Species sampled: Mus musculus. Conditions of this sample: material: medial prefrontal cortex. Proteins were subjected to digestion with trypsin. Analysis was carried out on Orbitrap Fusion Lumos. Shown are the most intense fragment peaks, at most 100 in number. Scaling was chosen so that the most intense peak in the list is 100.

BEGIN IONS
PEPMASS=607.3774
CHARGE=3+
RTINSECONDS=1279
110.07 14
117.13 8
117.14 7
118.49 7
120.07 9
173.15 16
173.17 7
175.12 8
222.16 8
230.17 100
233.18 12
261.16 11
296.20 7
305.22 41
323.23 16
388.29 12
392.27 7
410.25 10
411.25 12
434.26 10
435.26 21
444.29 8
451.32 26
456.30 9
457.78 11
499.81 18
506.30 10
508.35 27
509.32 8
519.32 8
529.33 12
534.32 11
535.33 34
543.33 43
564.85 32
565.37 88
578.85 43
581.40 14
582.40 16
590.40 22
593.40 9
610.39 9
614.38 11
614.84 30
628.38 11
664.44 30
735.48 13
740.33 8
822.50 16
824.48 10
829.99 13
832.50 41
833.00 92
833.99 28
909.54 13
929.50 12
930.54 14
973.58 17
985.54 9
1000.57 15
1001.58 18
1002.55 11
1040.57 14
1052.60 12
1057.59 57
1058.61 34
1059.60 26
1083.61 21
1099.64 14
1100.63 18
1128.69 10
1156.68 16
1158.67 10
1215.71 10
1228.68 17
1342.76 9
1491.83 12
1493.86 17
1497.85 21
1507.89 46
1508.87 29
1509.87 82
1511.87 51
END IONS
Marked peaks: tag ion at 305.22 | y1 at 451.32 | b3²⁺ at 456.30 | b4²⁺ at 499.81 | y2 at 508.35 | b5-H2O²⁺ at 534.32 | b5²⁺ at 543.33 | y3 at 565.37 | b6²⁺ at 578.85 | b7²⁺ at 628.38 | y4 at 664.44 | y5 at 735.48 | y6 at 822.50 | y7 at 909.54 | y9 at 1083.61 | a6 at 1128.69 | b6 at 1156.68
Putative peptide: (+304.21)-K(+304.21)SSSSAVGGK(+304.21)
P(correct): 0.99
Mods: a TMTpro tag on the N-terminus, a TMTpro tag on K1 and a TMTpro tag on K10 | Calculated mass: 1819.0985 Da | Error: +6.5 ppm | Intensity explained: 25% | Bonds covered: 8 of 9 | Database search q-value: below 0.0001 | From protein: MAP/microtubule affinity-regulating kinase 3 (Mark3, Q03141) | Measured neutral mass: 1819.110 Da